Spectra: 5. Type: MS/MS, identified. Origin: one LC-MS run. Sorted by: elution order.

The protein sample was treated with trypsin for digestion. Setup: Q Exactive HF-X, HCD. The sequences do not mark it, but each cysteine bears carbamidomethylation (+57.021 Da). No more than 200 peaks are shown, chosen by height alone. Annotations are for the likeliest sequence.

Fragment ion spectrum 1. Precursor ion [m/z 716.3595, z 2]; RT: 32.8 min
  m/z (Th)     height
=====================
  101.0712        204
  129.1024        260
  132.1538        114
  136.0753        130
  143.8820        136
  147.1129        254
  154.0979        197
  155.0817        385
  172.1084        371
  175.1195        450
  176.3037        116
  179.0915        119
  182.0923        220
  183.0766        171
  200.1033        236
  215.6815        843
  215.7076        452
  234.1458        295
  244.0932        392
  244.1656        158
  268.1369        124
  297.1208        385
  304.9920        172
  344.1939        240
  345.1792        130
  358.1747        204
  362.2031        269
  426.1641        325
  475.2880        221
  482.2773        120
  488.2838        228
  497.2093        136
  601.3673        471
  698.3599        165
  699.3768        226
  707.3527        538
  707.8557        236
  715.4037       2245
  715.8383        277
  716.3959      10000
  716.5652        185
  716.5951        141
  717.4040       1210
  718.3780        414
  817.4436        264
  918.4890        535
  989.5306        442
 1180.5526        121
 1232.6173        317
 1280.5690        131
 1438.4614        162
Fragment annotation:
147.1129 → y1 +K
234.1458 → y2 +S
362.2031 → y3 +Q
475.2880 → y4 +I
718.3780 → y6 +NE
817.4436 → y7 +V
918.4890 → y8 +T
989.5306 → y9 +A
1232.6173 → y11 +NE
200.1033 → b2 +QA
129.1024 → y1-H2O
344.1939 → y3-H2O
345.1792 → y3-NH3
182.0923 → b2-H2O
183.0766 → b2-NH3
297.1208 → b3-NH3
426.1641 → b4-NH3
1180.5526 → b11-H2O
101.0712 → a1
172.1084 → a2
707.3527 → parent-H2O²⁺
244.0932 → internal NE
707.8557 → parent-H2O²⁺+i
Best candidate: QANEATVNEIQSK
Est. probability: 99%

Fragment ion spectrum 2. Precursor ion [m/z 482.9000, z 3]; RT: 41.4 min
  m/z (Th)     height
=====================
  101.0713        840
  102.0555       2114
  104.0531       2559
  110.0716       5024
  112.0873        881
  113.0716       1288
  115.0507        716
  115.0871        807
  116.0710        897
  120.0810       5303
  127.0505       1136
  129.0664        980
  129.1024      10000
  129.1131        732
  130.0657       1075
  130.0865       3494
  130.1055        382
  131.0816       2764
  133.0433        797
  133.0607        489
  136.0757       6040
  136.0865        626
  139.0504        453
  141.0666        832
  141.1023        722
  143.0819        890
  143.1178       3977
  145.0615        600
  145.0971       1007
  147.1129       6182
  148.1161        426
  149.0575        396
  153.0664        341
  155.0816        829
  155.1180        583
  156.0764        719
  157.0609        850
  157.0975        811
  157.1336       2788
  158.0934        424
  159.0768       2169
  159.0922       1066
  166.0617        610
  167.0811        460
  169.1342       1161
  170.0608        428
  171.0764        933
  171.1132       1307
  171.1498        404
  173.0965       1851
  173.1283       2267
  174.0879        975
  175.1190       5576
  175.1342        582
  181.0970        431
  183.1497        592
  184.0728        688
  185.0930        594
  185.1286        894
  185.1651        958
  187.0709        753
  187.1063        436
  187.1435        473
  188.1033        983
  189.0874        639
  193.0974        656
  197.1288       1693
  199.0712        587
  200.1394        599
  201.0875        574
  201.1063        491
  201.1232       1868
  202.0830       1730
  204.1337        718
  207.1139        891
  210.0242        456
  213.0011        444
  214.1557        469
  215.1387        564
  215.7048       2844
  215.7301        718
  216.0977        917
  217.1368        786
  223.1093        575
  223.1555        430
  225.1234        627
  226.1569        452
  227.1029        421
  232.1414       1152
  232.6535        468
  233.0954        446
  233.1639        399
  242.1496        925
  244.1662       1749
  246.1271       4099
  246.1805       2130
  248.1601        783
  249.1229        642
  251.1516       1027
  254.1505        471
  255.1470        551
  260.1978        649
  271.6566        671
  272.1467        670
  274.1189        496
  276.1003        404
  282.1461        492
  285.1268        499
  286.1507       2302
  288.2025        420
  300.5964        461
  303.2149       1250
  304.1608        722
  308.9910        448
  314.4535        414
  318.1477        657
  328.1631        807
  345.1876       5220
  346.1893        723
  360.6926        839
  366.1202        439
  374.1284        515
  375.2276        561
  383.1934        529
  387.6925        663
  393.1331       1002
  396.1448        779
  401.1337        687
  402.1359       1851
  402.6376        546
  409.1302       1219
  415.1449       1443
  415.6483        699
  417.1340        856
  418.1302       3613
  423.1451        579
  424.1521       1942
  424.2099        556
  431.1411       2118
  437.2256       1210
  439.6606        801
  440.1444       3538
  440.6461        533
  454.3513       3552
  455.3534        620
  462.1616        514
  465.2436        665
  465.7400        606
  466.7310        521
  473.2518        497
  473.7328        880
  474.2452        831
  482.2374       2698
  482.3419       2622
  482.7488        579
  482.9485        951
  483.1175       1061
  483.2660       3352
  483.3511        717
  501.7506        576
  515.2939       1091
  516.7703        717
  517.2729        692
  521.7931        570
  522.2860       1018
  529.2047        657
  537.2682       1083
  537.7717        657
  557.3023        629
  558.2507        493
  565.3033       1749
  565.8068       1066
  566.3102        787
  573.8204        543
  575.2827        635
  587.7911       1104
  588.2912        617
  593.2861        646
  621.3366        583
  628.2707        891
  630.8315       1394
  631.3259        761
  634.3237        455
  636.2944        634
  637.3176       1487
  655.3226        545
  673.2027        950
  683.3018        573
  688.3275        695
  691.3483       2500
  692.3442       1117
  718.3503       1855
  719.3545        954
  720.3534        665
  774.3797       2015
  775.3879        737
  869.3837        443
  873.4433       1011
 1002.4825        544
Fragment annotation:
147.1129 → y1 +K
246.1805 → y2 +V
375.2276 → y3 +E
637.3176 → y5 +FD
774.3797 → y6 +H
387.6925 → y6²⁺
873.4433 → y7 +V
437.2256 → y7²⁺
1002.4825 → y8 +E
501.7506 → y8²⁺
537.2682 → y9²⁺ +A
587.7911 → y10²⁺ +T
688.3275 → y12²⁺ +SN
159.0768 → b2 +AS
129.1024 → y1-H2O
130.0865 → y1-NH3
636.2944 → y11-NH3²⁺
141.0666 → b2-H2O
131.0816 → a2
529.2047 → internal HFDE
102.0555 → imm(E)
110.0716 → imm(H)
120.0810 → imm(F)
148.1161 → y1+i
537.7717 → y9²⁺+i
588.2912 → y10²⁺+i
775.3879 → y6+i
Best candidate: ASNTAEVHFDEVK
Est. probability: 99%

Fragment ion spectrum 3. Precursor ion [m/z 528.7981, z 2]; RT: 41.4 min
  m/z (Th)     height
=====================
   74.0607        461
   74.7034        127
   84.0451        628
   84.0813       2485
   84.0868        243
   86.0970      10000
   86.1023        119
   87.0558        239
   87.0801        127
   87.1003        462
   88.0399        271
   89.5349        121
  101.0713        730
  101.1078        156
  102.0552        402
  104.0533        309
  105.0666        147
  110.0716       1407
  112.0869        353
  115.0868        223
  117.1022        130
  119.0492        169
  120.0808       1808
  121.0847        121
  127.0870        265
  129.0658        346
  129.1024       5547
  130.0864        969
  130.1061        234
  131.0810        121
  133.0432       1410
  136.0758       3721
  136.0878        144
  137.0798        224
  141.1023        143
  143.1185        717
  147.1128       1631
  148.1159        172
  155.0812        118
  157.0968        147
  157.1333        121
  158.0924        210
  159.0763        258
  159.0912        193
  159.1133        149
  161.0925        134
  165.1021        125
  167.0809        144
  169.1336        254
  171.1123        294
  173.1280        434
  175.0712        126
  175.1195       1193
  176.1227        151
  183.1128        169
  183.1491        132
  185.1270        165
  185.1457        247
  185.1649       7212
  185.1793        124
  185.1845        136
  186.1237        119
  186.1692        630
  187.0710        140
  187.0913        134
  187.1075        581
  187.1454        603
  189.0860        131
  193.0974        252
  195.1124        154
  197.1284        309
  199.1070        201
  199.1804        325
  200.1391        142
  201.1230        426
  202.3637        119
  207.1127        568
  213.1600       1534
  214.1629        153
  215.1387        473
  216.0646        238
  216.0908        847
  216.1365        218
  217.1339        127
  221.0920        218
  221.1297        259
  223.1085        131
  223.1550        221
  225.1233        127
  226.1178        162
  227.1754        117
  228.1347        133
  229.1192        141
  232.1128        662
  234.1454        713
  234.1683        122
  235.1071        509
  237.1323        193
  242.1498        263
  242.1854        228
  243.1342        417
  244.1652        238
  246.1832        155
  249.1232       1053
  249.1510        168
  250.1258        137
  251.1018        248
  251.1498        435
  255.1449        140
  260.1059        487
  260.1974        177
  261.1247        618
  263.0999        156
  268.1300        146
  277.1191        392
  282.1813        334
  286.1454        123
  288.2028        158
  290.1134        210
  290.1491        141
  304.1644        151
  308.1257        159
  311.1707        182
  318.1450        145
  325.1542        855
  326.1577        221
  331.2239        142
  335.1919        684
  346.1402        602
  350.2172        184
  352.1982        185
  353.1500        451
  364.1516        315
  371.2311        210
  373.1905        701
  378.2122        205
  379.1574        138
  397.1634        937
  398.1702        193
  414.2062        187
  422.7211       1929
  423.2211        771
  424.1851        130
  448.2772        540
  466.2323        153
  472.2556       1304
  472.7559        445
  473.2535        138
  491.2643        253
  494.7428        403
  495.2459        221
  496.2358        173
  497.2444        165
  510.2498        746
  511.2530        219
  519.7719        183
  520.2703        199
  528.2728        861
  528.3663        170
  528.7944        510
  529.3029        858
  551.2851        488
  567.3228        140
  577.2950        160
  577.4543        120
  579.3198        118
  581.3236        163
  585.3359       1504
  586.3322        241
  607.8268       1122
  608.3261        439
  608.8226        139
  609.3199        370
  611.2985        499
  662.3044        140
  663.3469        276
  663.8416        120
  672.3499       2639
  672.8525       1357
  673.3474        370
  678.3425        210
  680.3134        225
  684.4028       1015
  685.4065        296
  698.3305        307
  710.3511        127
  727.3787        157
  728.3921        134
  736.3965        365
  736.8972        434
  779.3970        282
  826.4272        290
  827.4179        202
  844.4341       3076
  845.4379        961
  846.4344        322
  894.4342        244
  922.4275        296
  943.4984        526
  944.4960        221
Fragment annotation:
147.1128 → y1 +K
234.1454 → y2 +S
335.1919 → y3 +T
448.2772 → y4 +L
585.3359 → y5 +H
684.4028 → y6 +V
844.4341 → y7 +C
422.7211 → y7²⁺
943.4984 → y8 +V
213.1600 → b2 +LV
373.1905 → b3 +C
472.2556 → b4 +V
609.3199 → b5 +H
129.1024 → y1-H2O
130.0864 → y1-NH3
216.1365 → y2-H2O
567.3228 → y5-H2O
826.4272 → y7-H2O
414.2062 → y7-NH3²⁺
185.1649 → a2
581.3236 → a5
528.7944 → parent²⁺
161.0925 → internal TS-CO
187.1454 → internal LT-CO
189.0860 → internal TS
197.1284 → internal LT-H2O
215.1387 → internal LT
223.1550 → internal HL-CO
232.1128 → internal VC-CO
237.1323 → internal VH
251.1498 → internal HL
260.1059 → internal VC
350.2172 → internal VHL
352.1982 → internal HLT
397.1634 → internal CVH
496.2358 → internal VCVH
510.2498 → internal CVHL
74.0607 → imm(T)
84.0813 → imm(K-NH3)
86.0970 → imm(L/I)
101.1078 → imm(K)
110.0716 → imm(H)
133.0432 → imm(C(cam))
130.1061 → y1-H2O+i
148.1159 → y1+i
214.1629 → b2+i
398.1702 → internal CVH+i
423.2211 → y7²⁺+i
511.2530 → internal CVHL+i
685.4065 → y6+i
845.4379 → y7+i
846.4344 → y7+2i
944.4960 → y8+i
Best candidate: LVCVHLTSK
Est. probability: 99%

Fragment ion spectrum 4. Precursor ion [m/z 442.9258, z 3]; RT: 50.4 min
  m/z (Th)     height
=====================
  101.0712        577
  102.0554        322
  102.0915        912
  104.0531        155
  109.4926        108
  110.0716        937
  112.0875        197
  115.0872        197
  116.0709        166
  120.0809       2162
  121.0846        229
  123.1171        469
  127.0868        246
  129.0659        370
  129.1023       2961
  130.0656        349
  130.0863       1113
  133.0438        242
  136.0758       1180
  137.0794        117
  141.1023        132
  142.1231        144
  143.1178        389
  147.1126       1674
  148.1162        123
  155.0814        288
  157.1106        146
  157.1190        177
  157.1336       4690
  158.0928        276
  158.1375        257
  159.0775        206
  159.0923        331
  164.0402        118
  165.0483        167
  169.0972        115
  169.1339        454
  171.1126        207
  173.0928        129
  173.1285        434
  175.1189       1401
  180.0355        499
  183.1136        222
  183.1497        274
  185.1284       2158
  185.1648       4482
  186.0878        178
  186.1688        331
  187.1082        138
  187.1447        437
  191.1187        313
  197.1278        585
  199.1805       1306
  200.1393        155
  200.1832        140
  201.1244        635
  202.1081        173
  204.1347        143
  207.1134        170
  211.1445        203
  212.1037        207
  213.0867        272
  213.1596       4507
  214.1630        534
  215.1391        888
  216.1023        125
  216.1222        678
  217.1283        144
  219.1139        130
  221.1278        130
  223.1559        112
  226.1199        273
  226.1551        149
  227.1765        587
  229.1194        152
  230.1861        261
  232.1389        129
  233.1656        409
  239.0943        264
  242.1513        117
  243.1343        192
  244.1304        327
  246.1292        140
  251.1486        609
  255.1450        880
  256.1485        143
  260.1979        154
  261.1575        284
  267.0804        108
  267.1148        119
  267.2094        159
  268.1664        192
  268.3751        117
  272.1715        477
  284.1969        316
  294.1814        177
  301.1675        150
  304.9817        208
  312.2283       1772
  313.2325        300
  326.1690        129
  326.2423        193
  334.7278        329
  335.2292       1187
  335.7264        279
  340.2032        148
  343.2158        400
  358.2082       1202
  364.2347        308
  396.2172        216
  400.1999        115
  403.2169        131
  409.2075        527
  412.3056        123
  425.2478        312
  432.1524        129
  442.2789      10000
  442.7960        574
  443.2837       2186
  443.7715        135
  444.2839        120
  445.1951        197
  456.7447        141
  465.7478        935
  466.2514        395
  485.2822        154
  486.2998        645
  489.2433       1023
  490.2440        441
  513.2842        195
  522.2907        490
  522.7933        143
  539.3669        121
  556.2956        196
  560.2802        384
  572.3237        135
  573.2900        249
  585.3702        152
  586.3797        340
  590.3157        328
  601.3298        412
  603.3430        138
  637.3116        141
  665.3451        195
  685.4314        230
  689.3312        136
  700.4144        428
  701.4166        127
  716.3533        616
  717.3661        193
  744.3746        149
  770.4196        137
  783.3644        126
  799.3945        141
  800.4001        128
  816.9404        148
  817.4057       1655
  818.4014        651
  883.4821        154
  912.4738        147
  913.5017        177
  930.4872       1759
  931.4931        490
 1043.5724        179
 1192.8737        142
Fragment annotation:
147.1126 → y1 +K
261.1575 → y2 +N
358.2082 → y3 +P
486.2998 → y4 +K
601.3298 → y5 +D
301.1675 → y5²⁺
716.3533 → y6 +D
817.4057 → y7 +T
409.2075 → y7²⁺
930.4872 → y8 +L
465.7478 → y8²⁺
1043.5724 → y9 +I
522.2907 → y9²⁺
185.1284 → b2 +AL
284.1969 → b3 +V
485.2822 → b9²⁺
129.1023 → y1-H2O
130.0863 → y1-NH3
244.1304 → y2-NH3
799.3945 → y7-H2O
400.1999 → y7-H2O²⁺
912.4738 → y8-H2O
456.7447 → y8-H2O²⁺
513.2842 → y9-H2O²⁺
157.1336 → a2
326.2423 → internal LVI
445.1951 → internal LTDD
148.1162 → y1+i
158.1375 → a2+i
466.2514 → y8²⁺+i
522.7933 → y9²⁺+i
800.4001 → y7-H2O+i
931.4931 → y8+i
Best candidate: ALVILTDDKPNK
Est. probability: 99%

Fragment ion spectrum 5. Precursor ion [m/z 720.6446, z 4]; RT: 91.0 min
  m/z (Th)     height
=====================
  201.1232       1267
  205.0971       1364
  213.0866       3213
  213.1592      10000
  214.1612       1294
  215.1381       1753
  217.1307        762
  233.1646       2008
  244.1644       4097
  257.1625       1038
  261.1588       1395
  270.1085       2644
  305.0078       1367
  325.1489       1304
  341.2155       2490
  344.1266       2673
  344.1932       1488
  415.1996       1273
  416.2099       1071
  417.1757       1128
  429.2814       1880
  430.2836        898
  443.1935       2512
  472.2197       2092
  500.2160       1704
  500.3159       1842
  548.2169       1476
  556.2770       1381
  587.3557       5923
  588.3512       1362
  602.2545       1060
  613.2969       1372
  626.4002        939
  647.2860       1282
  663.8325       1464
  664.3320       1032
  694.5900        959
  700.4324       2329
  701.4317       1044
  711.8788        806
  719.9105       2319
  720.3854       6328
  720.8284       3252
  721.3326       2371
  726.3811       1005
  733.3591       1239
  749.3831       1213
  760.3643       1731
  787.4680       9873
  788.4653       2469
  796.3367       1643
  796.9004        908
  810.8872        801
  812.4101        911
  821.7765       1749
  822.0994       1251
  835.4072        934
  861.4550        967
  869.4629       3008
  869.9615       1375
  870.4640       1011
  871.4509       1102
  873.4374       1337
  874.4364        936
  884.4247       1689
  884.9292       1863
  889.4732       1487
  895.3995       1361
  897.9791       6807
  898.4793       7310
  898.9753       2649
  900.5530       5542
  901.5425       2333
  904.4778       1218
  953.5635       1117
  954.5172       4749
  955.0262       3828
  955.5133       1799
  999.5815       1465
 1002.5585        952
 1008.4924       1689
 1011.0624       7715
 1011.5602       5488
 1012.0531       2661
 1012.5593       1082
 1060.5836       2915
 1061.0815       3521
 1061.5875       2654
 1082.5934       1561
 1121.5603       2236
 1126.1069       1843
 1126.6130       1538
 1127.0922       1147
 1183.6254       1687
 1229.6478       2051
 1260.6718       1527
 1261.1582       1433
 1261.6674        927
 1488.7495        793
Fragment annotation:
244.1644 → y2 +PK
429.2814 → y4 +GK
500.3159 → y5 +A
587.3557 → y6 +S
700.4324 → y7 +L
787.4680 → y8 +S
900.5530 → y9 +L
869.4629 → y16²⁺
897.9791 → y17²⁺ +G
954.5172 → y18²⁺ +L
1011.0624 → y19²⁺ +I
1060.5836 → y20²⁺ +V
1126.1069 → y21²⁺ +M
1183.6254 → y22²⁺ +D
821.7765 → y23³⁺ +P
1260.6718 → y24²⁺ +G
213.1592 → b2 +VI
760.3643 → b7
812.4101 → y15-NH3²⁺
889.4732 → y17-NH3²⁺
1002.5585 → y19-NH3²⁺
201.1232 → internal LS
205.0971 → internal FG
213.0866 → internal PD
233.1646 → internal IF-CO
257.1625 → internal AGK
261.1588 → internal IF
270.1085 → internal GPD
344.1266 → internal PDM
344.1932 → internal SAGK
417.1757 → internal FGPD
443.1935 → internal PDMV
556.2770 → internal PDMVI
214.1612 → b2+i
430.2836 → y4+i
701.4317 → y7+i
788.4653 → y8+i
869.9615 → y16²⁺+i
870.4640 → y16²⁺+2i
898.4793 → y17²⁺+i
898.9753 → y17²⁺+2i
955.0262 → y18²⁺+i
1011.5602 → y19²⁺+i
1012.0531 → y19²⁺+2i
1012.5593 → y19²⁺+3i
1061.0815 → y20²⁺+i
1061.5875 → y20²⁺+2i
1126.6130 → y21²⁺+i
Best candidate: VIFGPDMVILGPHENFNVLSLSAGKPK
Est. probability: 99%